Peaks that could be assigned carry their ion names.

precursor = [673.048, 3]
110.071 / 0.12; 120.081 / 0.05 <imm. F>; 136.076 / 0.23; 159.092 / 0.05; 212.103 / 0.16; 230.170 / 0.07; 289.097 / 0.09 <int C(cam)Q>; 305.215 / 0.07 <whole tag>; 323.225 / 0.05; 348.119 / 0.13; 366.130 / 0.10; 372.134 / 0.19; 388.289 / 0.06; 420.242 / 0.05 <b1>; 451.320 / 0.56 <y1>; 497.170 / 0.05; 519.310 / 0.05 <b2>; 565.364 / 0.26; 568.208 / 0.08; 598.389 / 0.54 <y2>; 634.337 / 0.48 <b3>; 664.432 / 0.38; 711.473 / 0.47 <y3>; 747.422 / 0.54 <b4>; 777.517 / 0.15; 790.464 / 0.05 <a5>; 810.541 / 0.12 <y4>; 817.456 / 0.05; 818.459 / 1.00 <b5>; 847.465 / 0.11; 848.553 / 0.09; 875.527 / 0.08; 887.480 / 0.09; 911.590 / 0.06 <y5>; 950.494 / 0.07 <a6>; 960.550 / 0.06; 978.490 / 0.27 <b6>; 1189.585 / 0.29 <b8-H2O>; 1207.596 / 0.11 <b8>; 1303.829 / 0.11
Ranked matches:
#1 (tmtpro)-DVDLAC(cam)QTVLFK(tmtpro) (prob. 0.99)
Modifications: a TMTpro tag on the N-terminus, carbamidomethylation on C6 and a TMTpro tag on K12
Chemical formula: C78[13C]14H151N17[15N]4O26S
Calculated monoisotopic mass: 2016.1211 Da
Bonds covered: 11 of 11
Protein match: Adhesion G protein-coupled receptor B2 (Adgrb2, D3ZN99)
Location: 1239-1250
Taxon: Rattus norvegicus
Neutral mass: 2016.122 Da
Order not shown by the fragments: none

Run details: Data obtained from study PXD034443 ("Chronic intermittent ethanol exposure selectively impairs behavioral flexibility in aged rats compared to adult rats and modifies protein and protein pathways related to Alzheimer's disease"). Sample: Rattus norvegicus. Conditions of this sample: material: hippocampus; time: young adult (8 weeks old at start); tmt mix: ethanol gavage and water gavage rats; fraction: 5. Enzymatic digestion was performed using trypsin. The mass spectrometer was Q Exactive HF.